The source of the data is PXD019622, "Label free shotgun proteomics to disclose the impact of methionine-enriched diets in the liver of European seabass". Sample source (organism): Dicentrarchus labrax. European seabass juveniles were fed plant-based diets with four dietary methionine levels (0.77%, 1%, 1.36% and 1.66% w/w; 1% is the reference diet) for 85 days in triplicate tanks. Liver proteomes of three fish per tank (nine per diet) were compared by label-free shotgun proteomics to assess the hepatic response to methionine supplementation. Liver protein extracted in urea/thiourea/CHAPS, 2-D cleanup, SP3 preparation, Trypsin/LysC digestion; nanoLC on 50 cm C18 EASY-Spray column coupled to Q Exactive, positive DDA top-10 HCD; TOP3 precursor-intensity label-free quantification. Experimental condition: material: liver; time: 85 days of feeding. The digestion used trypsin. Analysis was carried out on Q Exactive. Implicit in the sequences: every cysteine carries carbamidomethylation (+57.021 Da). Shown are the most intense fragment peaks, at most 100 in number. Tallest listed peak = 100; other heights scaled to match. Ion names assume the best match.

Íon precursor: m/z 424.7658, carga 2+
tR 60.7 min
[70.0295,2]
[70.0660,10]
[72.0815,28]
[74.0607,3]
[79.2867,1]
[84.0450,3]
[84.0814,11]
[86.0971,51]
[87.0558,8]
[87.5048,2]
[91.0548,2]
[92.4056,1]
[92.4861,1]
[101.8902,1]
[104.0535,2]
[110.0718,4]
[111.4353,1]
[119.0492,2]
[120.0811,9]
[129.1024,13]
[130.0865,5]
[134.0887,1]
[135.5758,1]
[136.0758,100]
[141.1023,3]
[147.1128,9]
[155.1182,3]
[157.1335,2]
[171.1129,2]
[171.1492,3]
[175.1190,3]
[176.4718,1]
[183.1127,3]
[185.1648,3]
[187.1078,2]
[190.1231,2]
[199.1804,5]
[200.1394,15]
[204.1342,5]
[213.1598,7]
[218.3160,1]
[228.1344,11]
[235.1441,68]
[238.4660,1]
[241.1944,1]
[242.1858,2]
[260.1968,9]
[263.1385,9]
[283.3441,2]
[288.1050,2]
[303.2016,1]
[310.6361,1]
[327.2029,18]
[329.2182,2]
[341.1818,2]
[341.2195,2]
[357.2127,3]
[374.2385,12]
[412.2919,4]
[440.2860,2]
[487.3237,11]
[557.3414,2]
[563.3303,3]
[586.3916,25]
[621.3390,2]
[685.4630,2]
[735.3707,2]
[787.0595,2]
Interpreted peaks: 147.1128 [y1 +K] | 260.1968 [y2 +I] | 374.2385 [y3 +N] | 487.3237 [y4 +L] | 586.3916 [y5 +V] | 685.4630 [y6 +V] | 263.1385 [b2 +YV] | 129.1024 [y1-H2O] | 130.0865 [y1-NH3] | 242.1858 [y2-H2O] | 357.2127 [y3-NH3] | 235.1441 [a2] | 185.1648 [int. VL-CO] | 200.1394 [int. LN-CO] | 213.1598 [int. VL] | 228.1344 [int. LN] | 327.2029 [int. VLN] | 341.2195 [int. LNI] | 440.2860 [int. VLNI] | 72.0815 [V immonium] | 84.0814 [K-NH3 immonium] | 86.0971 [L/I immonium] | 87.0558 [N immonium] | 136.0758 [Y immonium]
Peptide: YVVLNIK
Confidence: 0.99
Modifications: none | Precursor mass error: +0.4 ppm | Backbone bonds with an ion: 6 of 6 | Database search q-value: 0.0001